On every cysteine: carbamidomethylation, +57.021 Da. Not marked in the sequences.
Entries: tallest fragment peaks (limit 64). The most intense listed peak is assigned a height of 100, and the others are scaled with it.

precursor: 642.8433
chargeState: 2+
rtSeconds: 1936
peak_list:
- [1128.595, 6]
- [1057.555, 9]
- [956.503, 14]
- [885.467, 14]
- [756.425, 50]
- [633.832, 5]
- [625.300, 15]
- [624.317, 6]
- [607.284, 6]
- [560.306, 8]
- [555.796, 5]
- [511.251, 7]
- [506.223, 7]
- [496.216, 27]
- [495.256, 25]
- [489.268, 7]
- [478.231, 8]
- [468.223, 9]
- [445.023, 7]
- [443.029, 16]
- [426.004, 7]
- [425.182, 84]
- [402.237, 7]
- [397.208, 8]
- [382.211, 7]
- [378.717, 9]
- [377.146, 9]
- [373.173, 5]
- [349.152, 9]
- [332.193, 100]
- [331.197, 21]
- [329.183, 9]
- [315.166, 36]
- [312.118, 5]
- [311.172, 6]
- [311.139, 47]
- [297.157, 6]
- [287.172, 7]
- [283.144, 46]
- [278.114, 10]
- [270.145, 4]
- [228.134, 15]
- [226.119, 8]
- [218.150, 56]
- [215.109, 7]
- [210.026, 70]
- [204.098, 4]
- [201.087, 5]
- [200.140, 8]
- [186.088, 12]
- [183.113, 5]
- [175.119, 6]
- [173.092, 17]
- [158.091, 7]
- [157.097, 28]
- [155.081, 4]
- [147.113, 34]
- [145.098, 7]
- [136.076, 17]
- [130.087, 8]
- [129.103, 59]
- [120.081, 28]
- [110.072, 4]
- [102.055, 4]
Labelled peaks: immonium E (102.06); a2 (129.10); y1-17 (130.09); y1 (147.11); b2 (157.10); a3 (200.14); b3 (228.13); b4-18 (311.17); b4 (329.18); y3 (331.20); internal-ATAE (373.17); y8^2+ (378.72); b5-18 (382.21); internal-AEPV (397.21); y4 (402.24); y5 (489.27); b6-18 (511.25); y12-18^2+ (555.80); y6 (560.31); precursor-18^2+ (633.83); y8 (756.43); y9 (885.47); y10 (956.50); y11 (1057.56); y12 (1128.60)
Top hit: GVATAEPVASAPSK (99%)
Monoisotopic mass: 1283.6721 Da; Intensity explained: 32%; Residues whose order the peaks leave open: G1-V2, P7-V8, P12-S13

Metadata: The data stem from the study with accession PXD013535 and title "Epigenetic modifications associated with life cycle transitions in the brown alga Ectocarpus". Taxon: Ectocarpus siliculosus. Sample details: strain: Ec32; material: histones from isolated nuclei; extract: acid-extracted histones, SDS-PAGE gel band, protease digest. The sample was digested using trypsin. Acquisition details: instrument Q Exactive HF-X, fragmentation HCD.